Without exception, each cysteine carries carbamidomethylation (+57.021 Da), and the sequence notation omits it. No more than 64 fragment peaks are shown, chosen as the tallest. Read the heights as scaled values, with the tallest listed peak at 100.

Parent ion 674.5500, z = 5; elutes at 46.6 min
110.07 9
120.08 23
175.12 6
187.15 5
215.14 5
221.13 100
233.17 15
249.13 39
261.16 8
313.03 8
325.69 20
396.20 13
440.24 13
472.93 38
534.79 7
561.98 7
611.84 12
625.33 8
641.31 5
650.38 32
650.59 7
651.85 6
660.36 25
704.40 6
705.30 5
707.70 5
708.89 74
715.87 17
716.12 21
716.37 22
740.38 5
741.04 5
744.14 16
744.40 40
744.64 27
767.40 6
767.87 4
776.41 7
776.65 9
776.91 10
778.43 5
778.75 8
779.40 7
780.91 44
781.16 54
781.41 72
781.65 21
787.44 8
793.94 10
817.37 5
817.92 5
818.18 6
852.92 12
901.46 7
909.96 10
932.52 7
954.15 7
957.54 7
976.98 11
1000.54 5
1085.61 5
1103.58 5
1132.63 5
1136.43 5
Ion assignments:
175.12 → y1 +R
440.24 → y3 +HQ
650.38 → y5 +PI
325.69 → y5²⁺
787.44 → y6 +H
957.54 → y8 +GL
1085.61 → y9 +Q
611.84 → y10²⁺ +H
660.36 → y11²⁺ +P
708.89 → y12²⁺ +P
472.93 → y12³⁺
793.94 → y14²⁺ +VA
561.98 → y15³⁺ +P
1000.54 → y17²⁺ +RC
778.75 → y20³⁺ +GYN
221.13 → b4²⁺
534.79 → y9-NH3²⁺
651.85 → y11-NH3²⁺
110.07 → imm H
Proposed peptides:
  [Acetyl]-AQKAGHGKSKGYNRCPVAPPHQGLHPIHQR | 90%
Mods: acetylation on the N-terminus
Molecular formula: C146H230N52O39S
Monoisotopic mass: 3367.7333 Da
Cleavages seen: 14 of 29
From protein: Spermatogenesis-associated protein 13 (SPATA13, Q96N96)
Protein positions: 585-614
Precursor neutral mass: 3367.714 Da
Residues whose order the peaks leave open: A1-A4, G5-K10, G11-N13, R14-C15, V17-A18, G23-L24, P26-I27, H28-Q29

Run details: Sample source (organism): Homo sapiens. Fragmentation = HCD.